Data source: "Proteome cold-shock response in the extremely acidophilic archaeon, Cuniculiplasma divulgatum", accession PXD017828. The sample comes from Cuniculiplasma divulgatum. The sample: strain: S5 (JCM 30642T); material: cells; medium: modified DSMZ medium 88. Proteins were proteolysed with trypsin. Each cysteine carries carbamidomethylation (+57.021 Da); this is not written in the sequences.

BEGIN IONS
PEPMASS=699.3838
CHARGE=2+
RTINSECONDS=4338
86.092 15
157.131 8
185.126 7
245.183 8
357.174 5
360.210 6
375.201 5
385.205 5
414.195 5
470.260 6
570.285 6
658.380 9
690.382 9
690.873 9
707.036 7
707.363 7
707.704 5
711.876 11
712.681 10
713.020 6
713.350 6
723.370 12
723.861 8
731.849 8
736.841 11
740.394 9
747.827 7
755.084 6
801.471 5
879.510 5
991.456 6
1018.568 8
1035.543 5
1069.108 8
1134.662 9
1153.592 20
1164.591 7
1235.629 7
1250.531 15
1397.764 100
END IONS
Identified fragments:
1153.592 b12
723.370 b8-NH3
690.382 precursor-H2O(2+)
658.380 y6
740.394 b8
690.873 precursor-NH3(2+)
245.183 y2
157.131 a2
185.126 b2
360.210 y3
570.285 b6
414.195 internal-NAID
385.205 b4
Proposed sequence: ALAENAGINAIDIL
Match confidence: fairly confident, 85%
Alternatives: none close
Formula: C61H104N16O21
Calculated mass: 1396.7562 Da
Matched intensity: 28%
Observed mass: 1396.753 Da